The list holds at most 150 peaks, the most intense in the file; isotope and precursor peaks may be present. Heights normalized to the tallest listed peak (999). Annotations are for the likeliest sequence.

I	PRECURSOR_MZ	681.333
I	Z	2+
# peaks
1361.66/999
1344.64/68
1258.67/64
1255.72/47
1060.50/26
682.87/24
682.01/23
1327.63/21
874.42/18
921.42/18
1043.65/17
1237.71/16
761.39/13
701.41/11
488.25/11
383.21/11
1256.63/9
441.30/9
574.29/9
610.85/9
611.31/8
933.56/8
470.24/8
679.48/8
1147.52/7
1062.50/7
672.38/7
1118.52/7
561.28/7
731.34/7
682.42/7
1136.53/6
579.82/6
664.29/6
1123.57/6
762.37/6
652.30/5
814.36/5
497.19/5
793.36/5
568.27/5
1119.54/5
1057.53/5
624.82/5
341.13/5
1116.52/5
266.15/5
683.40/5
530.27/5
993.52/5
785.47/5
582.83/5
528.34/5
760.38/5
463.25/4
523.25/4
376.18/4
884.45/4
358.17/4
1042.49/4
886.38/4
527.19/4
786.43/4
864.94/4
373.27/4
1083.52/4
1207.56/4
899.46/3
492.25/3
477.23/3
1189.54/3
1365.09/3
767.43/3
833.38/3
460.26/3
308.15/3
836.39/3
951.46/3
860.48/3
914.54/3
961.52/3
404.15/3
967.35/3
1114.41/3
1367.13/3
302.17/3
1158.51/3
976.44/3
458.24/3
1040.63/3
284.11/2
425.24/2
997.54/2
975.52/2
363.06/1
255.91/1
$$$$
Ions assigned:
- 302.17: b2
- 383.21: y3
- 460.26: a3
- 470.24: b3-H2O
- 488.25: b3
- 530.27: y4
- 731.34: b5
- 760.38: y6
- 814.36: b6-H2O
- 874.42: y7
- 1042.49: y8-H2O
- 1060.50: y8
- 1116.52: b8
- 1147.52: y9
- 1361.66: parent
Peptide: K[hydroxyisobutyryl]SWNETFHAR
Assignment confidence: 40%
Could also be: other 60%
Precursor neutral mass: 1360.651 Da

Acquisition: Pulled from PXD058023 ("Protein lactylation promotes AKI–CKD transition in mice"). Sample species: Mus musculus. Sample conditions: material: kidney. Cleaved with trypsin. The experiment used timsTOF Pro as its mass spectrometer. These are deconvoluted peaks, so an ion of higher charge, the precursor included, can appear at its 1+ m/z.